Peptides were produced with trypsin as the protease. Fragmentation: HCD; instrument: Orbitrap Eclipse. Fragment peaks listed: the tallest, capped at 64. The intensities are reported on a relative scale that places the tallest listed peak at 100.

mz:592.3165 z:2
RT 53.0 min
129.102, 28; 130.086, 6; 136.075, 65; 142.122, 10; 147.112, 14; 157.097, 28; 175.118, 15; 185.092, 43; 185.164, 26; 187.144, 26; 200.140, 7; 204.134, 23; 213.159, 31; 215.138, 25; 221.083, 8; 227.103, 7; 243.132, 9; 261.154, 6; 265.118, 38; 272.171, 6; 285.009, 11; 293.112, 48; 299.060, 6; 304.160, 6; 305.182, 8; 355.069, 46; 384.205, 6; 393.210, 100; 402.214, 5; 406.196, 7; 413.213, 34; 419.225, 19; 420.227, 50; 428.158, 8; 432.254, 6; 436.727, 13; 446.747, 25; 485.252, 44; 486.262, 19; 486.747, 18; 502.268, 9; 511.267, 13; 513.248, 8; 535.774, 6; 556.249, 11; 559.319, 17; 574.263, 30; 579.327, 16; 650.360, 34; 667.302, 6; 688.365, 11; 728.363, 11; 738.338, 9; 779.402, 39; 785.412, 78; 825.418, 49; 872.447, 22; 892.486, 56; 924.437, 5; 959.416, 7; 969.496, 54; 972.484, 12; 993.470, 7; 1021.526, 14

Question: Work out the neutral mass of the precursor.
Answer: The neutral mass is 1182.618 Da, from (m/z − 1.00728) × 2.

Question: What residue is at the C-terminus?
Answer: It is arginine (R).

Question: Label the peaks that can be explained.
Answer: 175.12 y(1) | 272.17 y(2) | 559.32 y(5) | 688.37 y(6) | 785.41 y(7) | 393.21 y(7)++ | 872.45 y(8) | 436.73 y(8)++ | 969.50 y(9) | 485.25 y(9)++ | 535.77 y(10)++ | 215.14 b(2) | 384.21 y(7)-H2O++ | 187.14 a(2)

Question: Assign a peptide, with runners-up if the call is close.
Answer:
  LTPSPESSLPR [99%]
Probably co-isolated: YELEAFKER, 2+, precursor 592.80. Ions: 293.11 b(2) | 304.16 y(2) | 406.20 b(3) | 432.25 y(3) | 579.33 y(4) | 650.36 y(5) | 779.40 y(6) | 892.49 y(7) | 1021.53 y(8)